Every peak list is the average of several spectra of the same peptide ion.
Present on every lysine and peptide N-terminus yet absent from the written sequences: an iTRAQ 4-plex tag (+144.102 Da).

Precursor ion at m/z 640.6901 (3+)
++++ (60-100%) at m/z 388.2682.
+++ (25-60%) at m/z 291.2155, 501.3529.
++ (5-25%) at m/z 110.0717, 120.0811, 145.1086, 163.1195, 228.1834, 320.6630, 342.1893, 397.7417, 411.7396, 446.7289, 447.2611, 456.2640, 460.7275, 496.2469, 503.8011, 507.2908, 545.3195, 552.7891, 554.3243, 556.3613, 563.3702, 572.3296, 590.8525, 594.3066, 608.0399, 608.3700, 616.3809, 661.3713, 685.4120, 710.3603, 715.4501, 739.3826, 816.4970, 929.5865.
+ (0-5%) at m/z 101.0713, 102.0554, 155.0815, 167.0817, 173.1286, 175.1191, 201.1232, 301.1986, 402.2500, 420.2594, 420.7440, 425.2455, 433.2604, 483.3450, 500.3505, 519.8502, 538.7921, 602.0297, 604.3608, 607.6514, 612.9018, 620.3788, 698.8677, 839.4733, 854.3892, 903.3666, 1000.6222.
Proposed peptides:
1) TRTS(ph)LHALTVDLPK (low)
2) TRT(ph)SLHALTVDLPK (very low)
3) T(ph)RTSLHALTVDLPK (very low)
Localization is not certain.
Annotation, taking the likeliest candidate: {"291.2155": "y1", "388.2682": "y2", "501.3529": "y3", "616.3809": "y4", "715.4501": "y5", "816.4970": "y6", "929.5865": "y7", "1000.6222": "y8", "460.7275": "b6²⁺", "496.2469": "b7²⁺", "552.7891": "b8²⁺", "710.3603": "b11²⁺", "483.3450": "y3-H2O", "572.3296": "b4-H3PO4", "685.4120": "b5-H3PO4", "411.7396": "b6-H3PO4²⁺", "447.2611": "b7-H3PO4²⁺", "503.8011": "b8-H3PO4²⁺", "554.3243": "b9-H3PO4²⁺", "594.3066": "b9-H2O²⁺", "661.3713": "b11-H3PO4²⁺", "173.1286": "int. TV-CO", "201.1232": "int. TV", "425.2455": "int. VDLP", "110.0717": "imm(H)", "145.1086": "tag ion"}

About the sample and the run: The sample derives from Mus musculus. Frag. method: HCD.